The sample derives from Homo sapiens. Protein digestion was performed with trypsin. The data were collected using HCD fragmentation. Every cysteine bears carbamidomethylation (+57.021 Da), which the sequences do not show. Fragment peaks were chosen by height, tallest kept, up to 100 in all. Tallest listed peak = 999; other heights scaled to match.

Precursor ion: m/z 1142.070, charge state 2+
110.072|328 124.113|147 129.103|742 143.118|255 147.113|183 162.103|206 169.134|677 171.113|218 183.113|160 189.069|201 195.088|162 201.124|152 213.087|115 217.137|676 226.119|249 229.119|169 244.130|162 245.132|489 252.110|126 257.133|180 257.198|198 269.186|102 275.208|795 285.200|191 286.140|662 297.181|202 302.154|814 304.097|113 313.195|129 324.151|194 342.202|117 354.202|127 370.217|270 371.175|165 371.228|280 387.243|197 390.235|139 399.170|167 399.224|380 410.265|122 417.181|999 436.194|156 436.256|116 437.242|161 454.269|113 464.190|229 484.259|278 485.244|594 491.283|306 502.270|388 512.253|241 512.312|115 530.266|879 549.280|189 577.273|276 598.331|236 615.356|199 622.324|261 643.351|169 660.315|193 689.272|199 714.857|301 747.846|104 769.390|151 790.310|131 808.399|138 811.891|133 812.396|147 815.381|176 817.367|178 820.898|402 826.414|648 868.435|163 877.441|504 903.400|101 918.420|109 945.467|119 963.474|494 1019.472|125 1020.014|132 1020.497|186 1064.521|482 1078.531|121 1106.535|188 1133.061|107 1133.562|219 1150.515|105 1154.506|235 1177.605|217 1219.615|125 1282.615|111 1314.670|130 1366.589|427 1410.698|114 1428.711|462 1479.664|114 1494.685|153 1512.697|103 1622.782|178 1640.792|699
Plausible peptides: {"IMGLDLPDGGHLTHGFMTDKK": "secure"}
Modified residues: none | Matched intensity: 67% | From protein: Serine hydroxymethyltransferase, cytosolic (SHMT1, P34896) | Residues: 138-158 | Order taken from the database: I1-M2, L4-D5, P7-D8
Ion assignments:
Imm-H 110.072
y1-H2O+ 129.103
int GL-CO 143.118
y1+ 147.113
int GL 171.113
int MG 189.069
int GH 195.088
int LD-CO 201.124
int PD 213.087
a2+ 217.137
int LD 229.119
int DK 244.130
b2+ 245.132
int GGH 252.110
y2-H2O+ 257.198
y2+ 275.208
int GLD 286.140
b3+ 302.154
int LDL 342.202
y3+ 390.235
int GLDL 399.224
int MGLD 417.181
int PDGGH 464.190
y4+ 491.283
a5+ 502.270
b5-H2O+ 512.253
b5+ 530.266
int PDGGHL 577.273
a6+ 615.356
y5+ 622.324
b6+ 643.351
y13++ 714.857
y6+ 769.390
y7-H2O+ 808.399
y15-H2O++ 811.891
y15-H2O++ iso1 812.396
y15++ 820.898
y7+ 826.414
y16-H2O++ 868.435
y16++ 877.441
y8-H2O+ 945.467
y8+ 963.474
y19++ 1020.014
y9+ 1064.521
a11+ 1078.531
b11+ 1106.535
precursor-H2O++ 1133.061
precursor-NH3++ 1133.562
y10+ 1177.605
b12+ 1219.615
y11+ 1314.670
y13-H2O+ 1410.698
y13+ 1428.711
y15-H2O+ 1622.782
y15+ 1640.792